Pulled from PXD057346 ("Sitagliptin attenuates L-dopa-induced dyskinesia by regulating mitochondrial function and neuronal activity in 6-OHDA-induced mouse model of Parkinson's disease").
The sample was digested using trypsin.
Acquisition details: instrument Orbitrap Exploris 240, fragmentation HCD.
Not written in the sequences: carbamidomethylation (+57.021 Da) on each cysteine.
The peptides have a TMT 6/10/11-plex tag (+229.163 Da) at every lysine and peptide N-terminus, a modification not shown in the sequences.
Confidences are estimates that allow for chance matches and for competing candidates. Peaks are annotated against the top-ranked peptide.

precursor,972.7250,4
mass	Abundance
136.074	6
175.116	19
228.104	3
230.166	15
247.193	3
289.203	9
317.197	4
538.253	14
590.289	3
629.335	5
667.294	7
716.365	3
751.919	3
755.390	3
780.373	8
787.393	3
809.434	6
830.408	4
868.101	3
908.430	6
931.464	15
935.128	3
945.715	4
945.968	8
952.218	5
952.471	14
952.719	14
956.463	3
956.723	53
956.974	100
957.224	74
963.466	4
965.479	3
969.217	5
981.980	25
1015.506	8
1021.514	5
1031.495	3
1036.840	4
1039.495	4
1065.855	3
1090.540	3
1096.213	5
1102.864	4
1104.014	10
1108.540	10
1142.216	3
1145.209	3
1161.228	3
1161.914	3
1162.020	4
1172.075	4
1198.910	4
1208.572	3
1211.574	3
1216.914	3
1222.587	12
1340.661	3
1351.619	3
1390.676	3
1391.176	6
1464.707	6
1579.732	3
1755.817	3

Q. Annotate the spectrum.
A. 175.116 -> y1 | 538.253 -> y4 | 667.294 -> y5 | 908.430 -> y7 | 1021.514 -> y8 | 1222.587 -> y10 | 1351.619 -> y11 | 1464.707 -> y12 | 1579.732 -> y13 | 981.980 -> y16 2+ | 1039.495 -> y17 2+ | 1104.014 -> y18 2+ | 1065.855 -> y25 3+ | 1142.216 -> y27 3+ | 317.197 -> b1 | 1108.540 -> b8 | 963.466 -> b13 2+ | 1390.676 -> b20 2+ | 956.463 -> b21 3+ | 1036.840 -> b23 3+ | 629.335 -> b4-CH4SO | 716.365 -> b5-CH4SO | 830.408 -> b6-CH4SO | 289.203 -> a1 | 956.723 -> parent-CH4SO 4+ | 136.074 -> imm Y | 230.166 -> intact tag | 956.974 -> parent-CH4SO 4+ M+1 | 957.224 -> parent-CH4SO 4+ M+2 | 1391.176 -> b20 2+ M+1

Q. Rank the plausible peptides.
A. SM[+15.9949]TQSNTLTKDEDVQRDLENSLQIEAYER
Confidence: high

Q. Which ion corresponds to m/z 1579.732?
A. It is y13 at m/z 1579.732: the last 13 residues (DLENSLQIEAYER), charge 1+.